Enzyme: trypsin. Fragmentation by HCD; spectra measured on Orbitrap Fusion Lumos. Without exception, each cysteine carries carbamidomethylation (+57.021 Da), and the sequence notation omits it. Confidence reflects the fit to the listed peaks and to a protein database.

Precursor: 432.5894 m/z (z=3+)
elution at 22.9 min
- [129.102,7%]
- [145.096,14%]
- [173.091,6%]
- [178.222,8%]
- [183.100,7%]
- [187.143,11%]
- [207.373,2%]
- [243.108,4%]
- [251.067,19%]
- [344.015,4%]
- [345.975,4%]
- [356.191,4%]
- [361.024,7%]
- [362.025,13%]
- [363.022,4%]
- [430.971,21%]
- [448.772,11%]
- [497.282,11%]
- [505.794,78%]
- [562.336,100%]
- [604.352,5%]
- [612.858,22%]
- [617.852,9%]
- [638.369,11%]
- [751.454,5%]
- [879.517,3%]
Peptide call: ATINQLVRQPR (confidence 90%)
Modifications: none | Chemical formula: C55H98N20O16 | Explained intensity: 70%
Marked peaks: 505.794 y8^2 | 562.336 y9^2 | 612.858 y10^2 | 173.091 b2 | 448.772 b8^2 | 638.369 y5-NH3 | 751.454 y6-NH3 | 497.282 y8-NH3^2 | 604.352 y10-NH3^2 | 145.096 a2 | 243.108 int(NQ) | 356.191 int(INQ)